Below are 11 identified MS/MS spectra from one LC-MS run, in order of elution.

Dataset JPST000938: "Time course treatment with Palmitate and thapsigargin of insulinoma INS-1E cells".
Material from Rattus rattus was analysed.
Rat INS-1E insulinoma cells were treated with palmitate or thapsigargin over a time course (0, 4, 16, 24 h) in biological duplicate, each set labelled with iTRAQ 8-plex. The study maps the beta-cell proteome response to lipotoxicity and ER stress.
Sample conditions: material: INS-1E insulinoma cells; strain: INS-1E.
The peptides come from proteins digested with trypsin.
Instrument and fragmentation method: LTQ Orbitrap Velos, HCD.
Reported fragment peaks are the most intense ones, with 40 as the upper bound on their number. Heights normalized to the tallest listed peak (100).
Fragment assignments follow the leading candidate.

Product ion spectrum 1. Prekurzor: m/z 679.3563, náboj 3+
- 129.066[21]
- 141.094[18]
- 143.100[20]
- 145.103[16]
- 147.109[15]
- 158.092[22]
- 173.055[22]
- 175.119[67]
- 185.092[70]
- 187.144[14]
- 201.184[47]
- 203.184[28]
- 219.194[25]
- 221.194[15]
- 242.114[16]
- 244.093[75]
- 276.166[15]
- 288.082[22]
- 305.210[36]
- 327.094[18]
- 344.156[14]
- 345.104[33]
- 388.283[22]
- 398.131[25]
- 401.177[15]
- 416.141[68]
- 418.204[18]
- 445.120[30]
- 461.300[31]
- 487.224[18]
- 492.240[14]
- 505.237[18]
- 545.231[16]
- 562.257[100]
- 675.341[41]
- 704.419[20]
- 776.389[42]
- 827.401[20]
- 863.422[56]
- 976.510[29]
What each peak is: int(AG) 129.066, y1-NH3 158.092, int(GD) 173.055, y1 175.119, b2 185.092, b3 242.114, int(AGD) 244.093, int(DGD) 288.082, tag ion 305.210, y3-NH3 344.156, int(GDGD) 345.104, y4-NH3 401.177, y4 418.204, y5-H2O 487.224, y5 505.237, y6-NH3 545.231, y6 562.257, y7 675.341, int(GDVK[+304.2054]) 704.419, y8 776.389, y9 863.422, y10 976.510
Best candidate: [+42.0106]-AAGDGDVK[+304.2054]LSTLGSGGER
Conf.: 99%
PTMs: acetylation on the N-terminus and an iTRAQ 8-plex tag on K8; Formula: C77[13C]7H142N25[15N]O32; Precursor error: -0.9 ppm; Residues the ladder does not order: A1-A2, D4-K8, G15-E17

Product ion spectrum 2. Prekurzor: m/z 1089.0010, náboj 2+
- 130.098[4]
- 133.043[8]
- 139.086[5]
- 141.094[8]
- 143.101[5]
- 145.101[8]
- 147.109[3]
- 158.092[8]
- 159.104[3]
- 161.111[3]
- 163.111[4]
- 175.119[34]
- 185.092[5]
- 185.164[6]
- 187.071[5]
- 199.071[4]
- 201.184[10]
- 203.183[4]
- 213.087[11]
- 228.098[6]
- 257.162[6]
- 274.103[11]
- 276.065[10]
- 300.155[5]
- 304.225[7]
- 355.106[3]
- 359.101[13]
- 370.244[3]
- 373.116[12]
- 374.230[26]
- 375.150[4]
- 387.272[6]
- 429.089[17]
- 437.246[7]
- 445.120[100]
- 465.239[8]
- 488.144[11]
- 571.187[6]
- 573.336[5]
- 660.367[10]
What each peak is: Imm-C(cam) 133.043, y1-NH3 158.092, y1 175.119, y2-NH3 257.162, int(SGE) 274.103, int(GEL) 300.155, y3-NH3 370.244, int(PDC[+57.0215]) 373.116, int(TSGE) 375.150, y3 387.272, a1 437.246, b1 465.239, int(PDC[+57.0215]D) 488.144, y5 573.336, y6 660.367
Best candidate: [+304.2054]-C[+57.0215]PDC[+57.0215]DM[+15.9949]AFVTSGELVR
Conf.: 90%
PTMs: an iTRAQ 8-plex tag on the N-terminus, carbamidomethylation on C1, carbamidomethylation on C4 and oxidation on M6; Formula: C83[13C]7H145N24[15N]O31S3; Precursor error: -1.4 ppm; Residues the ladder does not order: P2-T10, G12-E13, L14-V15

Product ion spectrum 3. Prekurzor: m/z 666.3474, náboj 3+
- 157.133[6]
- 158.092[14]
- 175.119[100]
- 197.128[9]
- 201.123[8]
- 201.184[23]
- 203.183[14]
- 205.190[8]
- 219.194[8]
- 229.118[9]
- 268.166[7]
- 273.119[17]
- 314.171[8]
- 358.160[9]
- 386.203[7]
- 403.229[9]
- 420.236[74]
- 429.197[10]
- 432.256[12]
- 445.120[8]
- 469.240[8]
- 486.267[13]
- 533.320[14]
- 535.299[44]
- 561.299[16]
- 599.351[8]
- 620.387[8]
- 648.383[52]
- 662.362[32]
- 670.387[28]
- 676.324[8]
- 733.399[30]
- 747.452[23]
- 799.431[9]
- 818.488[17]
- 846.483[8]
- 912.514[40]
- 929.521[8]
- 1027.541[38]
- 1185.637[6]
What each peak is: y1-NH3 158.092, y1 175.119, y4 432.256, b2 535.299, y5 561.299, a3 620.387, b3 648.383, y6 676.324, b4 747.452, b5 818.488
Best candidate: [+304.2054]-TELVAISSSEDEGSLR
Conf.: 99%
PTMs: an iTRAQ 8-plex tag on the N-terminus; Formula: C76[13C]7H141N22[15N]O33; Precursor error: -3.2 ppm; Residues the ladder does not order: T1-E2, I6-E10, G13-L15

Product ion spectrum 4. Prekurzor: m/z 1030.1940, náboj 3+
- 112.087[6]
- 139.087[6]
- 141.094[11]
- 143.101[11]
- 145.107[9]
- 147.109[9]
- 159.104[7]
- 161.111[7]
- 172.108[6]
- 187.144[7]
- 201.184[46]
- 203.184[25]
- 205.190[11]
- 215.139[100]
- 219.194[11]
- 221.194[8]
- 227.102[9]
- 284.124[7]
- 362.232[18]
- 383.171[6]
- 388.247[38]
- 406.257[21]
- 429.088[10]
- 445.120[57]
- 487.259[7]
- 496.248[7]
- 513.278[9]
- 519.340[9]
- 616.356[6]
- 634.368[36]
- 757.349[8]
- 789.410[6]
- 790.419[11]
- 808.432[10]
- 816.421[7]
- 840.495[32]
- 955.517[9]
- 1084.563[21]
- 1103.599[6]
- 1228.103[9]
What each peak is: Imm-R-NH3 112.087, y2 215.139, int(PE) 227.102, int(PEG) 284.124, b1 406.257, int(RQVE) 513.278, b2 519.340, b3-H2O 616.356, b3 634.368, b13 2+ 789.410, b5-H2O 790.419, b5 808.432, y7 840.495, y8 955.517, y9 1084.563, b8-NH3 1103.599, y23 2+ 1228.103
Best candidate: [+304.2054]-TLDSSVGRPEGSSLAQDEDRQVELPV
Conf.: 90%
PTMs: an iTRAQ 8-plex tag on the N-terminus; Formula: C122[13C]7H214N37[15N]O49; Precursor error: -0.8 ppm; Residues the ladder does not order: V6-S13, L14-D17, R20-L24, P25-V26

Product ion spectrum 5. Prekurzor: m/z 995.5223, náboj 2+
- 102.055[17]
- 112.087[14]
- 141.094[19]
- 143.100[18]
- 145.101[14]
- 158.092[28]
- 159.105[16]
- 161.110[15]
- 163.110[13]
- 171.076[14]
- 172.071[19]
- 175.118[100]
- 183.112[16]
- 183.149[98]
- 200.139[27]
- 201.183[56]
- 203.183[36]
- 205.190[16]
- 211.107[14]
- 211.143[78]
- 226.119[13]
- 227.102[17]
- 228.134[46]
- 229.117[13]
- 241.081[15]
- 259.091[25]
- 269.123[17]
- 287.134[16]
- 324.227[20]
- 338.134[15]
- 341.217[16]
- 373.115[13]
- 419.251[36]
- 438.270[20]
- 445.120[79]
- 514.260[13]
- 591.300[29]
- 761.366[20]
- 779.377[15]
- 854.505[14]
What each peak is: Imm-E 102.055, Imm-R-NH3 112.087, y1-NH3 158.092, y1 175.118, y2-NH3 287.134, int(PLL) 324.227, int(LLN) 341.217, b1 419.251, int(PLLN) 438.270, y4-NH3 514.260, b3 591.300, b5-H2O 761.366, b5 779.377, y7 854.505
Best candidate: [+304.2054]-NGDTSVEEPLLNLER
Conf.: 90%
PTMs: an iTRAQ 8-plex tag on the N-terminus; Formula: C77[13C]7H140N23[15N]O31; Precursor error: -1.1 ppm; Residues the ladder does not order: G2-D3, T4-S5, V6-E8, P9-E14

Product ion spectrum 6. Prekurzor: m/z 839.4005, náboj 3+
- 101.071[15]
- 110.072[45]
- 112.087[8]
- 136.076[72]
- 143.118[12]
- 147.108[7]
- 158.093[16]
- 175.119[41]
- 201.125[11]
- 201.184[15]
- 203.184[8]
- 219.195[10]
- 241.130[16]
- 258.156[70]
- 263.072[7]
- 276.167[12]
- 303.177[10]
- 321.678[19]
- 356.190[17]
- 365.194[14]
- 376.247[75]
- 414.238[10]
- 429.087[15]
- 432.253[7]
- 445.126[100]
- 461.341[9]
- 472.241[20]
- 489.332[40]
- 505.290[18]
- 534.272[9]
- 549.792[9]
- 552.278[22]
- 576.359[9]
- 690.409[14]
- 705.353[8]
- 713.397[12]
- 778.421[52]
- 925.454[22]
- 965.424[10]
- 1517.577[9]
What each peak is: Imm-Q 101.071, Imm-R-NH3 112.087, Imm-Y 136.076, y1-NH3 158.093, y1 175.119, int(IS) 201.125, y2-H2O 258.156, int(DM[+15.9949]) 263.072, y2 276.167, b1 376.247, a2 461.341, b2 489.332, y4-H2O 534.272, y4 552.278, b3 576.359, b5 778.421, b6 925.454, y8-H2O 965.424
Best candidate: [+304.2054]-AISSDM[+15.9949]YFGIQSQTDFETR
Conf.: 90%
PTMs: an iTRAQ 8-plex tag on the N-terminus and oxidation on M6; Formula: C102[13C]7H166N27[15N]O38S; Precursor error: -1.9 ppm; Residues the ladder does not order: S4-D5, Y7-D15, F16-E17

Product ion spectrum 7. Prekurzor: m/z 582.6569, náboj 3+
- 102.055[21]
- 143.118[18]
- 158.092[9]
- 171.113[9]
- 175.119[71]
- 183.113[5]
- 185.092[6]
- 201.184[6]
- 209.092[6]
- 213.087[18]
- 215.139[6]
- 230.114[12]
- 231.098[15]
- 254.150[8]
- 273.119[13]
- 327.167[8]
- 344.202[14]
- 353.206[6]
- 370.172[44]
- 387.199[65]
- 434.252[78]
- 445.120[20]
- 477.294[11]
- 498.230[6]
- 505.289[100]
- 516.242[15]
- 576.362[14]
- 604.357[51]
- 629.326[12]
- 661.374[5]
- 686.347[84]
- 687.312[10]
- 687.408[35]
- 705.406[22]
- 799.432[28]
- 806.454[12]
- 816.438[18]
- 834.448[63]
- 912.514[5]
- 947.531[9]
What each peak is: Imm-E 102.055, int(AV-CO) 143.118, y1-NH3 158.092, int(AV) 171.113, y1 175.119, int(PD-CO) 185.092, int(PD) 213.087, int(TE) 231.098, y2-NH3 273.119, y3-NH3 370.172, y3 387.199, b1 434.252, a2 477.294, y4-H2O 498.230, b2 505.289, y4 516.242, a3 576.362, b3 604.357, y5 629.326, y6 686.347, b4 705.406, y7 799.432, a5 806.454, b5-H2O 816.438, b5 834.448, y8 912.514, b6 947.531
Best candidate: [+304.2054]-EAVTEILGIEPDR
Conf.: 99%
PTMs: an iTRAQ 8-plex tag on the N-terminus; Formula: C69[13C]7H128N19[15N]O26; Precursor error: -1.4 ppm; Residues the ladder does not order: P11-D12

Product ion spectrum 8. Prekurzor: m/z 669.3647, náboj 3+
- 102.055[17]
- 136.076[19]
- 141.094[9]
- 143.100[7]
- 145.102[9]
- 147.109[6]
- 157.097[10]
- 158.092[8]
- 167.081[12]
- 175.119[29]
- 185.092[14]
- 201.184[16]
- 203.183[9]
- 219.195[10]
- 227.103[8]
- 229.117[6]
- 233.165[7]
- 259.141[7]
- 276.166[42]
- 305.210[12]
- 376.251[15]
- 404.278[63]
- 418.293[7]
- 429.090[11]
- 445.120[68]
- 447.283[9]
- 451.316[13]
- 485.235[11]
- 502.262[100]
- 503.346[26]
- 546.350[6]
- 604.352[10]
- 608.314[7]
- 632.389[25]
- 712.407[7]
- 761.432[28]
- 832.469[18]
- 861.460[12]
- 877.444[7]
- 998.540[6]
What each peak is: Imm-E 102.055, int(PS-CO) 157.097, y1-NH3 158.092, int(PS-H2O) 167.081, y1 175.119, int(PS) 185.092, int(PE) 227.103, int(VE) 229.117, y2-NH3 259.141, y2 276.166, tag ion 305.210, b1 404.278, y4-NH3 485.235, y4 502.262, b2 503.346, b3 632.389, b4 761.432, b5 832.469, y7 877.444, b7-H2O 998.540
Best candidate: [+304.2054]-VVEEAPSIFLDPETR
Conf.: 99%
PTMs: an iTRAQ 8-plex tag on the N-terminus; Formula: C83[13C]7H144N21[15N]O29; Precursor error: +2.4 ppm; Residues the ladder does not order: P6-I8, F9-D11, P12-E13

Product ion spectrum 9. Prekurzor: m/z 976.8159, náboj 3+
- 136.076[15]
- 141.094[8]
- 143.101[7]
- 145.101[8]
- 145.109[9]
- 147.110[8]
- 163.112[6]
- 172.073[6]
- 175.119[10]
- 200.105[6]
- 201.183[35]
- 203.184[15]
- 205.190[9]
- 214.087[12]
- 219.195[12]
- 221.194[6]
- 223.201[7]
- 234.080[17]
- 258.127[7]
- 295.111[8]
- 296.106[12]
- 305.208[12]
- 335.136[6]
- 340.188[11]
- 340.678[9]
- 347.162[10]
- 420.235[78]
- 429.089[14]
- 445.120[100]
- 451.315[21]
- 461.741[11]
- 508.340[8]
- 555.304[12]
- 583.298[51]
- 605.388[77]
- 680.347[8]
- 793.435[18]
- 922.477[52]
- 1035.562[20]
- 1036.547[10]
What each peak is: Imm-Y 136.076, int(GN) 172.073, int(AQ) 200.105, int(FM[+15.9949]) 295.111, tag ion 305.208, int(YGN) 335.136, int(PLE) 340.188, b1 420.235, y1 451.315, y2 508.340, a2 555.304, b2 583.298, y3 605.388, b3 680.347, b4 793.435, b5 922.477, b6 1035.562
Best candidate: [+304.2054]-DYPLELFM[+15.9949]AQC[+57.0215]YGNVSDPGK[+304.2054]
Conf.: 90%
PTMs: an iTRAQ 8-plex tag on the N-terminus, oxidation on M8, carbamidomethylation on C11 and an iTRAQ 8-plex tag on K20; Formula: C116[13C]14H198N30[15N]2O40S2; Precursor error: -1.2 ppm; Residues the ladder does not order: F7-D17

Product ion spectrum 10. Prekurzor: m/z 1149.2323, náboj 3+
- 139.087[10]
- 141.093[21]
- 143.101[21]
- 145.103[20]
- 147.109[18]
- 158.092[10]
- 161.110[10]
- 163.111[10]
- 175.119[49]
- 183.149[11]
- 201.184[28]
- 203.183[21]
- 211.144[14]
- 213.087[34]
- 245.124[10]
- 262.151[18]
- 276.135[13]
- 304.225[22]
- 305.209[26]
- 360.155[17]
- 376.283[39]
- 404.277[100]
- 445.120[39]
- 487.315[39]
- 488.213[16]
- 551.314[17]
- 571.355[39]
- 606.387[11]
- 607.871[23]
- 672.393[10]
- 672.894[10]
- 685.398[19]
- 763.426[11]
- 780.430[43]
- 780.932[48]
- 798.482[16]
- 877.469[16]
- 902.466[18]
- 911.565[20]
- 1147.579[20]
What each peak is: y1-NH3 158.092, y1 175.119, int(PL-CO) 183.149, int(PL) 211.144, int(PD) 213.087, y2-NH3 245.124, y2 262.151, int(FQ) 276.135, tag ion 305.209, int(PDF) 360.155, a1 376.283, b1 404.277, b2-CH4SO 487.315, int(FENP) 488.213, b2 551.314, y5 571.355, y10 2+ 607.871, y11 2+ 672.393, y11 2+ M+1 672.894, y6 685.398, b4-CH4SO 763.426, y13 2+ 780.430, y13 2+ M+1 780.932, y7 798.482, b5-CH4SO 877.469, y15 2+ 902.466, y8 911.565
Best candidate: [+304.2054]-VM[+15.9949]FENPDFQVDEDSEEFRLLNPLVSR
Conf.: 90%
PTMs: an iTRAQ 8-plex tag on the N-terminus and oxidation on M2; Formula: C145[13C]7H233N38[15N]O50S; Precursor error: -1.8 ppm; Residues the ladder does not order: F3-D11, E12-D13, S14-E15, F17-R18, P22-V24

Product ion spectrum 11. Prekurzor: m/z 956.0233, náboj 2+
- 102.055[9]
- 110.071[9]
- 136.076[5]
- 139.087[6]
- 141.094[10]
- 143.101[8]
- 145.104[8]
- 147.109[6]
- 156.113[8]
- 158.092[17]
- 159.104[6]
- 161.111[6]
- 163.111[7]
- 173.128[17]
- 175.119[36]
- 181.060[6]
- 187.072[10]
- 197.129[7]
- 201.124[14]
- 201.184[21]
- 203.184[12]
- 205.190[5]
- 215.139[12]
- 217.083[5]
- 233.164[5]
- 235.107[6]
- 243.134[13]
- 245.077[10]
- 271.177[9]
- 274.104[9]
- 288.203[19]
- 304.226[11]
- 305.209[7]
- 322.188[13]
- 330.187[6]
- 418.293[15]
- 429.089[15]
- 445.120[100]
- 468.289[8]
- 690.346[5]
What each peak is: Imm-E 102.055, y1-NH3 158.092, y1 175.119, y2-NH3 271.177, int(ESG) 274.104, y2 288.203, tag ion 305.209, b1 418.293, y6 690.346
Best candidate: [+304.2054]-LFSIELVDESGEIR
Conf.: 90%
PTMs: an iTRAQ 8-plex tag on the N-terminus; Formula: C78[13C]7H139N20[15N]O28; Precursor error: +0.9 ppm; Residues the ladder does not order: F2-D8, E9-E12